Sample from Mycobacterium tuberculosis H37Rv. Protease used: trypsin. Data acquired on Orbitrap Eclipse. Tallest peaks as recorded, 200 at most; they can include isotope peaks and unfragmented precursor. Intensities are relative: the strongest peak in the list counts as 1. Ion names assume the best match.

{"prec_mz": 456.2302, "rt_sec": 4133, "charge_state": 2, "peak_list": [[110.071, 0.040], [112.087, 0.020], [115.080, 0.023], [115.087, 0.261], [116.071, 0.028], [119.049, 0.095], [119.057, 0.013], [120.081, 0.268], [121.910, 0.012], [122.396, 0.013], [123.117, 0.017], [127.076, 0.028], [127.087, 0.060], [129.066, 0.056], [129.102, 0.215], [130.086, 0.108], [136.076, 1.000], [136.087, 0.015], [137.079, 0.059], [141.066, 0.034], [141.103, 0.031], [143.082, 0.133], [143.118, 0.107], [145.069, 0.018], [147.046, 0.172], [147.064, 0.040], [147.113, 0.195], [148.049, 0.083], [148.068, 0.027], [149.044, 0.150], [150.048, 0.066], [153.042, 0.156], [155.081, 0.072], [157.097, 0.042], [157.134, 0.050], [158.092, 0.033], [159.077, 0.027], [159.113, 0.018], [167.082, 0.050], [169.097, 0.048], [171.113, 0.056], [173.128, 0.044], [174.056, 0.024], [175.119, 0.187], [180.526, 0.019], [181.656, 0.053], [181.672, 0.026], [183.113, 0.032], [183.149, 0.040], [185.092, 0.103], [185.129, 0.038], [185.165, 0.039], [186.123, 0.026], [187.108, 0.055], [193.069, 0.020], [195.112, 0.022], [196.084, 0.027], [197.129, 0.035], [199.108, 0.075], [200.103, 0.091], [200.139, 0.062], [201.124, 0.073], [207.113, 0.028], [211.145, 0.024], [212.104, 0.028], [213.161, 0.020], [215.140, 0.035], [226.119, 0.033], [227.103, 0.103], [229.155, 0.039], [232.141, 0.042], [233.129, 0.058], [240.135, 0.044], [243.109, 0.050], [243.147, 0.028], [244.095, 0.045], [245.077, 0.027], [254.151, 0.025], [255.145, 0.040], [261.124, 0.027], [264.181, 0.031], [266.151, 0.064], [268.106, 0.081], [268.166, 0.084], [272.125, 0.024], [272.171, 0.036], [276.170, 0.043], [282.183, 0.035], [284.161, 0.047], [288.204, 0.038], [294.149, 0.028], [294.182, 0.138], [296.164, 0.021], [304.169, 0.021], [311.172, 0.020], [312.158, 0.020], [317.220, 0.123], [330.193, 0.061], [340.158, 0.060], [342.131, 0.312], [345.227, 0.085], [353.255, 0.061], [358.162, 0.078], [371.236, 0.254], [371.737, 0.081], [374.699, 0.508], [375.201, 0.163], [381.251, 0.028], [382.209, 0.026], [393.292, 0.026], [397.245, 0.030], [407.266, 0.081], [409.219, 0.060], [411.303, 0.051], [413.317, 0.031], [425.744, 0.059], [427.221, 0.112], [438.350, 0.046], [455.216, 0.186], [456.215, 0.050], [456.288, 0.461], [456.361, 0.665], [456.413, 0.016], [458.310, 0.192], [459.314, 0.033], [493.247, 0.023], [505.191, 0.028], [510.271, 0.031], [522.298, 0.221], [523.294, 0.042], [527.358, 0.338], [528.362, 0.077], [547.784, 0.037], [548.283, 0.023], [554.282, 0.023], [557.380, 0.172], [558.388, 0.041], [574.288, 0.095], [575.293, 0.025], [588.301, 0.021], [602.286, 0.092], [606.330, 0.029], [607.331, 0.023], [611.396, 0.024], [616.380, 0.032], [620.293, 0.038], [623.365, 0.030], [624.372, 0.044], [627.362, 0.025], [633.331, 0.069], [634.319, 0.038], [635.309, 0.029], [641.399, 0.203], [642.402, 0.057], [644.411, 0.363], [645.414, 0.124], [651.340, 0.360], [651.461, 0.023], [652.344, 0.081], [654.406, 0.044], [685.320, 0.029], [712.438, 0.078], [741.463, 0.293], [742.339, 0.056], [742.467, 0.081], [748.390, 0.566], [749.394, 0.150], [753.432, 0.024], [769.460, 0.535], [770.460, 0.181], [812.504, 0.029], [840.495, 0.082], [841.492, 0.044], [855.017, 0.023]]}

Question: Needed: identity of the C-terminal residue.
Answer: Lysine, written K.

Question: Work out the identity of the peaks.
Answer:
mz,ion
120.081,Imm-F
129.102,y1-H2O
130.086,y1-NH3
136.076,Imm-Y
137.079,Imm-Y 13C
147.113,y1
233.129,a2
243.109,b2-H2O
261.124,b2
276.170,y2-H2O
294.182,y2
342.131,internal-PED
358.162,internal-EDL
374.699,y6(2+)
375.201,y6(2+) 13C
407.266,y3
455.216,internal-PEDL
456.215,internal-PEDL 13C
505.191,b4
522.298,y4
602.286,internal-PEDLF
633.331,y5-H2O
634.319,y5-NH3
651.340,y5
652.344,y5 13C
748.390,y6
749.394,y6 13C

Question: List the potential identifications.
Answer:
1. YPEDLFK | 99%
Looks chimeric with: VAPSVLLGR, charge 2, m/z 456.29; its peaks: b2 171.113, y1 175.119, y2 232.141, b3 268.166, y3 345.227, y4 458.310, y5 557.380, y6 644.411, y7 741.463, y8 812.504